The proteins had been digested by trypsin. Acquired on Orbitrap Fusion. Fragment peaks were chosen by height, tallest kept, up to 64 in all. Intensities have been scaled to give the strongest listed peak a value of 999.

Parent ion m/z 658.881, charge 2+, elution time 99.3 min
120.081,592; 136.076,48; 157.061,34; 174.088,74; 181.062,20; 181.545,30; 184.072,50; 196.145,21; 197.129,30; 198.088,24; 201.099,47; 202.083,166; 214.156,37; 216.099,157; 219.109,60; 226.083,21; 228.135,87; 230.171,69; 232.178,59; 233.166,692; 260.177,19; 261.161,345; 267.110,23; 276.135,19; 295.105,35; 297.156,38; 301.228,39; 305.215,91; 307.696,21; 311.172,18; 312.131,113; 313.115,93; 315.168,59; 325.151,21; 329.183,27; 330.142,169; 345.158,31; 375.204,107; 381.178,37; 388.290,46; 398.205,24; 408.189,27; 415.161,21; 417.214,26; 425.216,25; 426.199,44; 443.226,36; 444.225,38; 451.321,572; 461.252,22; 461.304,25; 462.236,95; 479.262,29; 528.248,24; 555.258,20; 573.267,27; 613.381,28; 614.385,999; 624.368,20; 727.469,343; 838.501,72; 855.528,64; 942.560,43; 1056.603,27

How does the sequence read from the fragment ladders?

Precursor m/z = 658.881, charge = 2+, neutral mass = 1315.747 Da.

Series: y; read from: C-terminus; start: water plus a proton (19.018):
y1 451.321: +432.303 = K(+304.21)
y2 614.385: +163.064 = Y
y3 727.469: +113.084 = L/I
y4 855.528: +128.059 = Q
y5 942.560: +87.032 = S
y6 1056.603: +114.043 = N
Beyond the last y ion, up to the whole peptide (MH+): 260.15 = possibly F + L/I

b ions, from the N-terminus, starting at a proton (1.007):
b2 261.161: +260.154 = possibly F + L/I
b3 375.204: +114.043 = N
b4 462.236: +87.032 = S

Combined: {260.154}NSQLYK(+304.21). These steps give only the mass of each gap. Any L could be I.

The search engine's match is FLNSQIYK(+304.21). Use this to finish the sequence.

260.154: FL, 260.152 by calculation
Peptide mass: 1315.746 Da (calculated).

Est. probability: 99%
Identified fragments: {"451.321": "y1", "614.385": "y2", "727.469": "y3", "855.528": "y4", "942.560": "y5", "1056.603": "y6", "261.161": "b2", "375.204": "b3", "462.236": "b4", "838.501": "y4-NH3", "444.225": "b4-H2O", "573.267": "b5-NH3", "233.166": "a2", "174.088": "internal NS-CO", "184.072": "internal NS-H2O", "198.088": "internal SQ-H2O", "202.083": "internal NS", "216.099": "internal SQ", "228.135": "internal LN", "297.156": "internal LNS-H2O", "311.172": "internal SQI-H2O", "312.131": "internal NSQ-H2O", "315.168": "internal LNS", "329.183": "internal SQI", "330.142": "internal NSQ", "443.226": "internal LNSQ", "120.081": "F immonium", "136.076": "Y immonium", "305.215": "tag ion"}